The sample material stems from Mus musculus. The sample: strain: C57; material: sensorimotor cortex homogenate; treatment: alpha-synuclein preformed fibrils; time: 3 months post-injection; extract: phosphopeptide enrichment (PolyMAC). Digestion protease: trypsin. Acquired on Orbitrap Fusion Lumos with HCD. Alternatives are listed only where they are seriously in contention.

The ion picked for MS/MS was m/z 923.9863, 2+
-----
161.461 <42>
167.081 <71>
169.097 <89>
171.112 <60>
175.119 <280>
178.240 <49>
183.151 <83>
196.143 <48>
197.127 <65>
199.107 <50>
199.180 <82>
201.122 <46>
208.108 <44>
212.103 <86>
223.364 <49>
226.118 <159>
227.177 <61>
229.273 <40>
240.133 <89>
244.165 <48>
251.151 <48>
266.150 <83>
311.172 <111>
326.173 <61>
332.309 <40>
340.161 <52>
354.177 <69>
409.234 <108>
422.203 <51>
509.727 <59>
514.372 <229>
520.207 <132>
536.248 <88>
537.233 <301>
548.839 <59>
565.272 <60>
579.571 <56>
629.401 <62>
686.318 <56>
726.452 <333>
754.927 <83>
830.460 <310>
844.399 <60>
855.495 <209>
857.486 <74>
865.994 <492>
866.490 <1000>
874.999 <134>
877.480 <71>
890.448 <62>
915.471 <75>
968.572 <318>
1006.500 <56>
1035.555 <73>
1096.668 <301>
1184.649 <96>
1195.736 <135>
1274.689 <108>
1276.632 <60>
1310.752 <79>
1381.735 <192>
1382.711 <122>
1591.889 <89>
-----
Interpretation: QIS[Phospho]QDVKLEPDILLR (0.99)
Chemical formula: C78H136N21O28P
Error: -1.1 ppm
Explained intensity: 31%
Bond coverage: 9 of 14
Protein: AMP deaminase 2 (Ampd2, Q9DBT5)
Location: 111-125
Species: Mus musculus
Measured neutral mass: 1845.958 Da
Residues whose order the peaks leave open: Q1-Q4
Peak annotations: 175.119 = y1, 311.172 = b3-H3PO4, 326.173 = internal PDI, 514.372 = y4, 548.839 = y9++, 629.401 = y5, 726.452 = y6, 855.495 = y7, 874.999 = precursor-H3PO4++, 915.471 = precursor-NH3++, 968.572 = y8, 1096.668 = y9, 1195.736 = y10, 1310.752 = y11